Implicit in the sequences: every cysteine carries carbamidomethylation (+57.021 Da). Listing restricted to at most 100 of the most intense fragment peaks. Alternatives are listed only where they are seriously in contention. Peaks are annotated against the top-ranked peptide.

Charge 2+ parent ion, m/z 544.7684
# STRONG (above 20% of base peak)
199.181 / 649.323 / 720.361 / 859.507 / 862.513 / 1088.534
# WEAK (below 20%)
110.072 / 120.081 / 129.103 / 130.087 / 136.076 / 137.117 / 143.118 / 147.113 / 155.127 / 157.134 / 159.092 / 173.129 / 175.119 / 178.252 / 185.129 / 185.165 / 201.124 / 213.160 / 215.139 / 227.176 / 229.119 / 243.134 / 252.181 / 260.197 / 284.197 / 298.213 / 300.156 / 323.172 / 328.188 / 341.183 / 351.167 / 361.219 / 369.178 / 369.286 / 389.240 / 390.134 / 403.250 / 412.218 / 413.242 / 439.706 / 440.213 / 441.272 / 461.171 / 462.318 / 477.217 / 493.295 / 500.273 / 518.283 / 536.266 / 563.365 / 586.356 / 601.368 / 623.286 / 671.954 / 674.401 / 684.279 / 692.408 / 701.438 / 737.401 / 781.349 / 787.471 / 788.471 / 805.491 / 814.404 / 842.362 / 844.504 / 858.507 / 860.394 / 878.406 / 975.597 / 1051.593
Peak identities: 129.103 y1-18; 130.087 y1-17; 147.113 y1; 260.197 y2; 341.183 a4; 351.167 b4-18; 369.178 b4; 389.240 y3; 390.134 MEE internal; 412.218 a5; 440.213 b5; 461.171 AMEE internal; 500.273 y4-18; 518.283 y4; 649.323 y5; 720.361 y6; 1088.534 precursor
Call: [-17.0265]-QGSLAMEELK [99%]
Modified residues: cyclisation to pyroglutamate on the N-terminus
Matched intensity: 34%
Backbone bonds with an ion: 6 of 9
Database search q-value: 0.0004
Protein match: Leukosialin (SPN, P16150)
Measured neutral mass: 1087.522 Da
Order taken from the database: Q1-L4

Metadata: This sample is of Homo sapiens origin. Protein cleavage by trypsin. Tandem mass spectra were obtained on Orbitrap Fusion Lumos. Note that fragments of known charge are reported as if singly charged.